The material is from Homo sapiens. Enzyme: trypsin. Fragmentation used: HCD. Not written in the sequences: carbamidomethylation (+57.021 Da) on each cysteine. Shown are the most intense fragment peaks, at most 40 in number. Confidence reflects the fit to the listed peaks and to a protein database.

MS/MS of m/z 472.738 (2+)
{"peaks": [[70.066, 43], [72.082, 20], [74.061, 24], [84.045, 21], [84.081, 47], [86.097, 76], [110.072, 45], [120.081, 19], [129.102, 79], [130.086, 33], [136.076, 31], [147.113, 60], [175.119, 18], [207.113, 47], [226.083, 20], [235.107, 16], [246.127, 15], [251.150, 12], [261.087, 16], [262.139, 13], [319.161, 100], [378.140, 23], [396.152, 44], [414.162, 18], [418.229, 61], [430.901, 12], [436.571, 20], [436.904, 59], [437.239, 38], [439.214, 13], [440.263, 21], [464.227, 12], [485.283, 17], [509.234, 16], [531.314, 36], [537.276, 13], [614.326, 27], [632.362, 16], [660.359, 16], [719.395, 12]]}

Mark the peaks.
y1 +K at 147.113, y2 +D at 262.139, y3 +G at 319.161, y4 +V at 418.229, y5 +L at 531.314, y6 +T at 632.362, y7 +S at 719.395, b2 +(pyro)-QN at 226.083, b4 +ST at 414.162, y1-H2O at 129.102, y1-NH3 at 130.086, b4-H2O at 396.152, b5-H2O at 509.234, a1 at 84.045, parent-NH3²⁺ at 464.227, imm V at 72.082, imm T at 74.061, imm K-NH3 at 84.081, imm L/I at 86.097

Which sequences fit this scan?
(pyro)-QNSTLVGDK
Posterior probability: 99%

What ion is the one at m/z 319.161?
m/z: 319.161 | Ion: y3 | Description: the last 3 residues (GDK), charge 1+

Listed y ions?
y1, y2, y3, y4, y5, y6 and y7.

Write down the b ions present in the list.
b2 and b4.